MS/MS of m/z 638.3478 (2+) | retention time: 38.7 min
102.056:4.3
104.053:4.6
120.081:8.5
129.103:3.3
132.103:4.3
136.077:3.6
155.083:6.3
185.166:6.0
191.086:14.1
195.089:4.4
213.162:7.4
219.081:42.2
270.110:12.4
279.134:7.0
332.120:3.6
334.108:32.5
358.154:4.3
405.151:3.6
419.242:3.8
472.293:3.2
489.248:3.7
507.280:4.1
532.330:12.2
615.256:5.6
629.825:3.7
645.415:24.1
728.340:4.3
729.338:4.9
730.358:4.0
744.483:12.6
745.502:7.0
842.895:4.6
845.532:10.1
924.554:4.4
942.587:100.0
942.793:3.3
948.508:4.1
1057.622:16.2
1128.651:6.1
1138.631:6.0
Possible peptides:
1. M[+15.9949]ADPTVILRIM, probability 99%
Modified residues: oxidation on M1
Theoretical neutral mass: 1274.6727 Da
Error: +6.6 ppm
Explained intensity: 75%
Cleavages seen: 9 of 10
Precursor neutral mass: 1274.681 Da
Assignments:
104.053 immonium M
155.083 b2-CH4SO+
185.166 int. VI-CO
191.086 a2+
213.162 int. VI
219.081 b2+
270.110 b3-CH4SO+
334.108 b3+
419.242 y3+
507.280 b9++
532.330 y4+
645.415 y5+
744.483 y6+
845.532 y7+
942.587 y8+
1057.622 y9+
1128.651 y10+

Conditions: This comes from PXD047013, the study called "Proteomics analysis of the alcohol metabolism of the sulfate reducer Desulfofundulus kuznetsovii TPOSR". Material from Desulfofundulus sp. TPOSR was analysed. Experimental condition: strain: TPOSR (DSM 110707); genome: GCF_011393055.1; material: cells; treatment: methanol (20 mM) as electron donor; time: mid-exponential phase. Proteins were cut into peptides with trypsin. Instrument: Orbitrap Exploris 480 (fragmentation by HCD).